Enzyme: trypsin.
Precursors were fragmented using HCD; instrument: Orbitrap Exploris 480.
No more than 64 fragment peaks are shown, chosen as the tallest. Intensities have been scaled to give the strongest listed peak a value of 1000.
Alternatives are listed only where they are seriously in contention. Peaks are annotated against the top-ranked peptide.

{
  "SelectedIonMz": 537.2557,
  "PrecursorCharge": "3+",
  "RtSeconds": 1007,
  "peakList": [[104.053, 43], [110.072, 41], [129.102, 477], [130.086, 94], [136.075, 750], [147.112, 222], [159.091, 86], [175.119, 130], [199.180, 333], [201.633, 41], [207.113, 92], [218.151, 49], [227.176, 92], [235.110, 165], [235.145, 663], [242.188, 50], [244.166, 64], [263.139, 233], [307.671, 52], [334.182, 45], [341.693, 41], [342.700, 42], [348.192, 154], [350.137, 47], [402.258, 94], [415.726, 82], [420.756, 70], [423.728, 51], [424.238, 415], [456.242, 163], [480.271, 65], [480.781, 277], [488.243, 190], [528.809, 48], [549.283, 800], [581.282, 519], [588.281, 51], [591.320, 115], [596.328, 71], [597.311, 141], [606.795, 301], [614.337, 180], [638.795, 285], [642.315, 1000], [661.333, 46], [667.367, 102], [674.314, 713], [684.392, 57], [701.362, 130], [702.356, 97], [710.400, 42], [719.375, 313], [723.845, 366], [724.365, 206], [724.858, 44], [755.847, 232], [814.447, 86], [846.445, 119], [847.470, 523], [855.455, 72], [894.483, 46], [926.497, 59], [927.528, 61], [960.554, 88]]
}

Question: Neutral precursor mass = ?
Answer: 1608.745 Da, i.e. (m/z − 1.00728) × 3.

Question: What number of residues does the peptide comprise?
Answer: 14 residues.

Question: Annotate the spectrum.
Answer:
642.32,y(12)-CH4SO++
549.28,y(10)-CH4SO++
136.08,Y immonium
674.31,y(12)++
235.15,a(2)+
581.28,y(10)++
723.85,y(13)-CH4SO++
606.80,y(11)-CH4SO++
638.80,y(11)++
263.14,b(2)+
755.85,y(13)++
488.24,y(9)++
456.24,y(9)-CH4SO++
175.12,y(1)+
667.37,y(6)-NH3+
402.26,y(3)+
159.09,W immonium
684.39,y(6)+
350.14,YAD internal
104.05,M immonium
342.70,y(6)++
201.63,y(3)++

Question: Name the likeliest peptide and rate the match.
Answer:
* VYADWGSM[Oxidation]PANARR (high, 99%)

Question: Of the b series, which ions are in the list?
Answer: b2.